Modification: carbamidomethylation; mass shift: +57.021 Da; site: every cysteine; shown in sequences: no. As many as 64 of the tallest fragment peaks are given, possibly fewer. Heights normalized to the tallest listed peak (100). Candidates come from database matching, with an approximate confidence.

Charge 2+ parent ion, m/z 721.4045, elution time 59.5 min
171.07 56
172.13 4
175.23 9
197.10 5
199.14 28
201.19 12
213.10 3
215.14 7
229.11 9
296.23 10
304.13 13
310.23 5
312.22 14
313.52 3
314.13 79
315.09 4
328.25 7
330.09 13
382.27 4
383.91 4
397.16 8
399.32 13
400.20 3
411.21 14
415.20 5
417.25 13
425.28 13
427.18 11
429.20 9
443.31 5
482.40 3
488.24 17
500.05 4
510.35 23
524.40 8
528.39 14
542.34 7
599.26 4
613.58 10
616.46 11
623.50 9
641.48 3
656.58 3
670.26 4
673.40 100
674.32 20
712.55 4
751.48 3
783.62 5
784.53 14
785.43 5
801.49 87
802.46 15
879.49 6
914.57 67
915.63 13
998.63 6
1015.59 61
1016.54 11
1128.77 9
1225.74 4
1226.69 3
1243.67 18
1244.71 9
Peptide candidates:
- VVDLTLQGQALER	very high, 99%
PTMs: none
Share of listed intensity explained: 76%
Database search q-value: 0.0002
Observed mass: 1440.794 Da
Assignments:
* 673.40 = y6
* 801.49 = y7
* 314.13 = b3
* 914.57 = y8
* 1015.59 = y9
* 171.07 = a2
* 199.14 = b2
* 510.35 = b5-H2O
* 674.32 = y6 isotope
* 1243.67 = y11
* 488.24 = y4
* 802.46 = y7 isotope
* 528.39 = b5
* 399.32 = a4 or y3-H2O
* 915.63 = y8 isotope
* 304.13 = y2
* 417.25 = y3
* 427.18 = b4
* 1016.54 = y9 isotope
* 616.46 = y5
* 296.23 = b3-H2O
* 175.23 = y1
* 1128.77 = y10
* 1244.71 = y11 isotope
* 328.25 = y6-H2O 2+
* 998.63 = y9-NH3
* 712.55 = precursor-H2O 2+
* 1225.74 = y11-H2O
* 599.26 = y5-NH3
* 641.48 = b6
* 751.48 = b7-H2O

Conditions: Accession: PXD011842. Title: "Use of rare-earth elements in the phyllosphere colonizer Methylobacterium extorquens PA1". Source species: Methylorubrum extorquens PA1. Conditions of this sample: strain: PA1; material: bacterial cells. Cleaved with trypsin. Instrument: Orbitrap Fusion (fragmentation by HCD). Fragment tolerance: 0.5 m/z.